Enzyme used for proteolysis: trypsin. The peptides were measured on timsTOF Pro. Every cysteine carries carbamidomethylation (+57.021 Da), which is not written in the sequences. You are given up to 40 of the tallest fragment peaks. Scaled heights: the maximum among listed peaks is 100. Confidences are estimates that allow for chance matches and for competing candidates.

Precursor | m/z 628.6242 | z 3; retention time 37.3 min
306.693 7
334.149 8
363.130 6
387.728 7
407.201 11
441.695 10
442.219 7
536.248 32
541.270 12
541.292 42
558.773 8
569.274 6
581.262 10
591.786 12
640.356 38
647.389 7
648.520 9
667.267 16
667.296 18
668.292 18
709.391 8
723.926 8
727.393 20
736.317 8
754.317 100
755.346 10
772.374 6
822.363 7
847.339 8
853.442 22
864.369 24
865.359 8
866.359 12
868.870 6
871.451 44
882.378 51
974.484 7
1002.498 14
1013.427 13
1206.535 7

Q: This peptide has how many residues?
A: 17 residues long.

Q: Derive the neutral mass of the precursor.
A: From (m/z − 1.00728) × 3 we get 1882.851 Da.

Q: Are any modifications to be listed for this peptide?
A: Nope.

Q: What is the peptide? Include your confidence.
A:
#1 GRPMVVSSGMQSMETMR (99%)

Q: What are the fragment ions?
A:
* 334.149 = y5++
* 407.201 = y3+
* 441.695 = y7++
* 442.219 = b4+
* 536.248 = y4+
* 541.292 = b5+
* 640.356 = b6+
* 667.296 = y5+
* 709.391 = b7-H2O+
* 727.393 = b7+
* 736.317 = y6-H2O+
* 754.317 = y6+
* 853.442 = b9-H2O+
* 864.369 = y7-H2O+
* 865.359 = y7-NH3+
* 871.451 = b9+
* 882.378 = y7+
* 1002.498 = b10+
* 1013.427 = y8+

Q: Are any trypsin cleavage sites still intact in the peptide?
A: Zero.

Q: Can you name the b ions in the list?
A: b4, b5, b6, b7, b9 and b10.

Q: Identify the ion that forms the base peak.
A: The signal at m/z 754.317 corresponds to y6+, namely the last 6 residues (SMETMR), charge 1+.

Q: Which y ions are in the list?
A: y3, y4, y5, y6, y7 and y8.